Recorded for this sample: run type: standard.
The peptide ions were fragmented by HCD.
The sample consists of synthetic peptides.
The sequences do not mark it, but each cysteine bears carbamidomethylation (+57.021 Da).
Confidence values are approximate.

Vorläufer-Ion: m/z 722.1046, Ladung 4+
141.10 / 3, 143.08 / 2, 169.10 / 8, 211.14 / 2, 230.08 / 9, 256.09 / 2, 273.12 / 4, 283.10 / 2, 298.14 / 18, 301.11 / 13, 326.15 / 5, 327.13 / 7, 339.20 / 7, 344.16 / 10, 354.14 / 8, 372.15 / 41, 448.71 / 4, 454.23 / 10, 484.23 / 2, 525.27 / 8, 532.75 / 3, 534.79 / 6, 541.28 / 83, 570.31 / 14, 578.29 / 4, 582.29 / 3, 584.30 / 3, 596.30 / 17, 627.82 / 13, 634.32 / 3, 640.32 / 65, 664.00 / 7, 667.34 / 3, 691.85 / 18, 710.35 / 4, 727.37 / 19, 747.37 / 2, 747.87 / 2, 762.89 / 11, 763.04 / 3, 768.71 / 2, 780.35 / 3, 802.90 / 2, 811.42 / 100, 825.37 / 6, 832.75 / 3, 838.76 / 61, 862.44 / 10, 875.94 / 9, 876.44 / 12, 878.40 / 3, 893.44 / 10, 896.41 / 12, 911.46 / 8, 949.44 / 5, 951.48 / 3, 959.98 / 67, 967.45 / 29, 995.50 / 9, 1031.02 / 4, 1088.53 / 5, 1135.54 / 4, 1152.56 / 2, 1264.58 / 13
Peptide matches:
* GGDAAPLQDAAPAEPAAQDAPCPASRRPK, probability 99%
Precursor neutral mass: 2884.389 Da | Order taken from the database: G1-D3, P6-L7, P21-K29
Peak identities: 141.10 internal AP-CO, 143.08 internal AA, 169.10 internal AP, 211.14 internal PL, 230.08 b3, 273.12 a4, 283.10 b4-H2O, 298.14 internal PAE, 301.11 b4, 339.20 internal PLQ, 344.16 a5, 354.14 b5-H2O, 372.15 b5, 454.23 internal PLQD, 525.27 internal PLQDA, 534.79 y9++, 541.28 y15+++, 570.31 y10++, 582.29 b7, 584.30 y16+++, 596.30 internal PLQDAA, 627.82 y11++, 640.32 y18+++, 664.00 y19+++, 691.85 y12++, 710.35 b8, 727.37 y13++, 762.89 y14++, 768.71 y22+++, 802.90 y15-NH3++, 811.42 y15++, 825.37 b9, 838.76 y24+++, 862.44 y25+++, 875.94 y16++, 876.44 y16++ M+1, 878.40 b10-H2O, 896.41 b10, 911.46 y17++, 949.44 b11-H2O, 951.48 y18-NH3++, 959.98 y18++, 967.45 b11, 995.50 y19++, 1031.02 y20++, 1088.53 y21++, 1135.54 b13, 1152.56 y22++, 1264.58 b14